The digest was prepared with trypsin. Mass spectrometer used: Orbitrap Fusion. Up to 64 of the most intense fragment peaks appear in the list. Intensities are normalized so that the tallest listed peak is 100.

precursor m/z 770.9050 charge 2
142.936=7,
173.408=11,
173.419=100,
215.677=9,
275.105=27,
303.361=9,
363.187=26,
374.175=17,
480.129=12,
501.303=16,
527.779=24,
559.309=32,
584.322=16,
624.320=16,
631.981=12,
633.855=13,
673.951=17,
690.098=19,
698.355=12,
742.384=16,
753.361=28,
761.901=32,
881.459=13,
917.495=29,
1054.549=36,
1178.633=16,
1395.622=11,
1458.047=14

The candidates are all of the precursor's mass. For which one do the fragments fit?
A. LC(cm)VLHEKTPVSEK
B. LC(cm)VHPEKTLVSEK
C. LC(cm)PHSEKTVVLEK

Answer: A

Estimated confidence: very strong, 99%
Peak identities:
b2	275.11
y3	363.19
b3	374.18
y9²⁺	527.78
y5	559.31
y10²⁺	584.32
b5	624.32
y11²⁺	633.86
b6	753.36
prec-H2O²⁺	761.90
b7	881.46
y8	917.50
y9	1054.55
b10	1178.63